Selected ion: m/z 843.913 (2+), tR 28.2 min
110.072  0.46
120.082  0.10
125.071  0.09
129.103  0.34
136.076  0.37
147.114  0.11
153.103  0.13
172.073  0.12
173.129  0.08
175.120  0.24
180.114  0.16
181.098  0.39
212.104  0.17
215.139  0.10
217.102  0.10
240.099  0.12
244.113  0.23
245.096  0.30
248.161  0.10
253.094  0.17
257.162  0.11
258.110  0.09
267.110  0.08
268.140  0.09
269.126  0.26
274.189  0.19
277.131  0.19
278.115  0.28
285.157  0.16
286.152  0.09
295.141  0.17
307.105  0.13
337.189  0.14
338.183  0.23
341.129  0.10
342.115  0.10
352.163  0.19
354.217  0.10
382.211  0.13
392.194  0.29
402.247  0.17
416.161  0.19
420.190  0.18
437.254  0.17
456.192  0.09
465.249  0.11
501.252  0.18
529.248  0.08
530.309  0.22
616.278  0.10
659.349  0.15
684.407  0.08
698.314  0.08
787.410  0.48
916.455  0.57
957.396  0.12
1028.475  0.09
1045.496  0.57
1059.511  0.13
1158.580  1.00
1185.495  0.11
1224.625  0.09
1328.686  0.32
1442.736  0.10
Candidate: M[+15.9949]PNGILEEQEQQRV, probability 0.99
Mods: oxidation on M1 | Elemental formula: C69H115N21O26S | Calculated mass: 1685.8043 Da | Intensity explained: 52% | Backbone bonds with an ion: 11 of 13 | From protein: Receptor-type tyrosine-protein phosphatase epsilon (PTPRE, P23469) | Residues: 86-99 | Protein's organism: Homo sapiens | Precursor neutral mass: 1685.811 Da
Explained peaks:
ion	m/z
y2	274.19
y3	402.25
y4	530.31
y5	659.35
y6	787.41
y7	916.46
y8	1045.50
y9	1158.58
y11	1328.69
y12	1442.74
b2	245.10
b4	416.16
b5	529.25
b9	1028.48
y2-17	257.16
b2-64	181.10
b3-64	295.14
b3-18	341.13
b3-17	342.12
b4-64	352.16
b5-64	465.25
a2	217.10
a5	501.25
internal-PNG	269.13
internal-NGI	285.16
internal-PNGI	382.21

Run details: The sample is from Homo sapiens. Sample conditions: clinical group: histologically normal; time: adult; material: B cells; extract: basic reversed-phase peptide fractionation; method: basic reversed-phase fractionation, LTQ Orbitrap Velos; fraction: 20. For these spectra the fragmentation method was HCD.